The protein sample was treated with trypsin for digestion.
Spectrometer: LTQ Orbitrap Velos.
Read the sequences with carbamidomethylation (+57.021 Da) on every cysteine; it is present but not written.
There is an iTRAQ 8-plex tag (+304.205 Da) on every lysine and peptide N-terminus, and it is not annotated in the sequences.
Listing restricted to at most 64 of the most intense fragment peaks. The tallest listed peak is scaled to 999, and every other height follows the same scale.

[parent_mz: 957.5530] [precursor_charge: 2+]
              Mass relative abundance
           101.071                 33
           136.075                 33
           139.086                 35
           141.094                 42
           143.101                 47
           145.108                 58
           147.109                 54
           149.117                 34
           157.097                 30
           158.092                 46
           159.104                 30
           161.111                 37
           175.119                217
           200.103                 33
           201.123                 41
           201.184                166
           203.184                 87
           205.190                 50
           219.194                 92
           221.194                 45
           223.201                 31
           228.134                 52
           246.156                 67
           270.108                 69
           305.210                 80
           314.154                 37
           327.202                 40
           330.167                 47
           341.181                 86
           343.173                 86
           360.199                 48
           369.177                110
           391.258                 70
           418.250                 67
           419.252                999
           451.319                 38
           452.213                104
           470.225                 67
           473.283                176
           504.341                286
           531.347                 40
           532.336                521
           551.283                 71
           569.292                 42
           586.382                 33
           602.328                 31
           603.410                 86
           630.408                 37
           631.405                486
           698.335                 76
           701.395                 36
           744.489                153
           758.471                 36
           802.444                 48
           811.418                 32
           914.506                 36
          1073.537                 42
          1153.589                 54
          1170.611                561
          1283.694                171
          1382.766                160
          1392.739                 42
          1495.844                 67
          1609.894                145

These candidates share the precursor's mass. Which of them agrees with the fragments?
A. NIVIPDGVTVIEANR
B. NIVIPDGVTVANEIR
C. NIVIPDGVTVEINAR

NIVIPDGVTVEINAR, choice C.

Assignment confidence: high
Fragment annotation: {"internal GV": 157.097, "y1-NH3": 158.092, "y1": 175.119, "internal VT": 201.123, "internal IN": 228.134, "y2": 246.156, "internal PDG": 270.108, "intact tag": 305.210, "internal TVE": 330.167, "y3-NH3": 343.173, "y3": 360.199, "internal PDGV": 369.177, "a1": 391.258, "b1": 419.252, "internal PDGVT": 470.225, "y4": 473.283, "a2": 504.341, "b2": 532.336, "internal PDGVTV": 569.292, "y5": 602.328, "a3": 603.410, "b3": 631.405, "y6": 701.395, "b4": 744.489, "y7": 802.444, "y11-NH3": 1153.589, "y11": 1170.611, "y12": 1283.694, "y13": 1382.766, "y14": 1495.844}